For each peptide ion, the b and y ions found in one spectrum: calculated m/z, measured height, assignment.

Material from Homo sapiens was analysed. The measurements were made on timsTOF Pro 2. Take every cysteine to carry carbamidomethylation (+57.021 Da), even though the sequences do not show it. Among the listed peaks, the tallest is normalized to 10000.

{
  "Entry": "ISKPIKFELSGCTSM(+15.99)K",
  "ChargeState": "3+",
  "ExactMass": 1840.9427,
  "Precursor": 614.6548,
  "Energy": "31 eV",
  "peaks": [[426.27,3372,"b4"],[528.83,10000,"b9^2"],[539.36,1163,"b5"],[652.30,6396,"y11^2"],[667.45,3372,"b6"],[699.28,2325,"y6"],[731.39,8257,"b13^2"],[757.37,3372,"y13^2"],[786.31,4070,"y7"],[814.52,1395,"b7"],[821.42,5933,"y14^2"],[864.94,5234,"y15^2"],[943.56,1279,"b8"],[1028.44,1163,"y9"],[1175.51,2791,"y10"],[1303.60,5117,"y11"]]
}

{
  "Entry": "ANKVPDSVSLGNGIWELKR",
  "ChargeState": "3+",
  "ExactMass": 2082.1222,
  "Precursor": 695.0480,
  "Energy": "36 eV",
  "peaks": [[314.18,839,"b3"],[356.68,6782,"b7^2"],[366.21,2866,"y5^2"],[406.22,3706,"b8^2"],[413.25,10000,"b4"],[416.30,4055,"y3"],[422.76,4265,"y6^2"],[449.74,3357,"b9^2"],[451.27,3706,"y7^2"],[506.28,3987,"b10^2"],[510.30,699,"b5"],[536.80,2588,"y9^2"],[545.34,2028,"y4"],[636.86,2866,"y11^2"],[686.39,1818,"y12^2"],[729.91,3218,"y13^2"],[731.42,1748,"y5"],[811.43,2866,"b8"],[835.95,4475,"y15^2"],[844.50,3496,"y6"],[885.48,4126,"y16^2"],[901.53,4407,"y7"],[955.01,2588,"b18^2"],[1006.55,769,"y18^2"],[1015.57,4685,"y8"],[1072.59,3147,"y9"],[1185.67,4685,"y10"],[1272.71,2378,"y11"],[1371.77,979,"y12"]]
}

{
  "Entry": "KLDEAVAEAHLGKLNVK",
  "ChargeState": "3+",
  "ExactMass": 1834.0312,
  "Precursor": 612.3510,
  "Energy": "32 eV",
  "peaks": [[360.22,1620,"y3"],[454.79,3733,"y8^2"],[473.31,775,"y4"],[486.26,2042,"b4"],[490.31,3450,"y9^2"],[532.77,4507,"b10^2"],[554.83,1620,"y10^2"],[557.29,1691,"b5"],[589.31,2042,"b11^2"],[590.35,10000,"y11^2"],[601.40,4858,"y5"],[617.82,4578,"b12^2"],[639.88,7886,"y12^2"],[656.36,1620,"b6"],[658.42,9297,"y6"],[738.41,6899,"b14^2"],[771.51,1971,"y7"],[797.43,6763,"y15^2"],[853.98,2534,"y16^2"],[856.44,3027,"b8"],[927.48,704,"b9"],[979.60,3240,"y9"],[1177.62,986,"b11"],[1179.68,1549,"y11"],[1278.75,3381,"y12"]]
}

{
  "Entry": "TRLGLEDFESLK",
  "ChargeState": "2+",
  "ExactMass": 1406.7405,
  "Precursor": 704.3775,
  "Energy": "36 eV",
  "peaks": [[347.23,10000,"y3"],[428.26,4917,"b4"],[476.27,4590,"y4"],[541.35,4263,"b5"],[623.34,3936,"y5"],[670.39,4917,"b6"],[738.37,4426,"y6"],[785.42,7212,"b7"],[932.48,4917,"b8"],[980.49,1639,"y8"],[1037.52,5244,"y9"],[1061.53,4426,"b9"],[1148.56,3606,"b10"],[1150.60,5576,"y10"],[1261.64,4263,"b11"]]
}

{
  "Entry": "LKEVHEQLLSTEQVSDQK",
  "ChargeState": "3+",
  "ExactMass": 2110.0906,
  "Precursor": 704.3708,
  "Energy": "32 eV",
  "peaks": [[275.17,1714,"y2"],[368.70,1853,"b6^2"],[371.23,2133,"b3"],[390.20,420,"y3"],[432.73,3252,"b7^2"],[467.73,2343,"y8^2"],[470.30,3496,"b4"],[477.23,2866,"y4"],[489.27,10000,"b8^2"],[545.82,4475,"b9^2"],[567.79,2517,"y10^2"],[576.30,4824,"y5"],[589.33,909,"b10^2"],[607.36,3845,"b5"],[624.33,874,"y11^2"],[639.86,3252,"b11^2"],[704.36,3777,"y6"],[704.38,2063,"b12^2"],[736.40,1538,"b6"],[752.88,2343,"y13^2"],[768.41,3950,"b13^2"],[817.94,1294,"b14^2"],[821.41,1364,"y14^2"],[833.40,2448,"y7"],[864.46,1818,"b7"],[918.97,1643,"b16^2"],[934.45,3252,"y8"],[935.46,3008,"y16^2"],[977.54,2238,"b8"],[999.51,350,"y17^2"],[1021.48,4302,"y9"],[1090.63,909,"b9"],[1134.56,2343,"y10"],[1177.66,734,"b10"],[1247.65,734,"y11"],[1278.71,1433,"b11"],[1375.71,2307,"y12"],[1407.75,734,"b12"]]
}

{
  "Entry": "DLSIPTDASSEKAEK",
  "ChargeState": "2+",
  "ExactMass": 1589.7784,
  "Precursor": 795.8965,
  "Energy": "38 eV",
  "peaks": [[316.15,5864,"b3"],[475.29,1265,"y4"],[526.29,2874,"b5"],[691.36,2988,"y6"],[778.39,3562,"y7"],[849.43,1379,"y8"],[964.46,1265,"y9"],[1065.51,5518,"y10"],[1162.56,10000,"y11"]]
}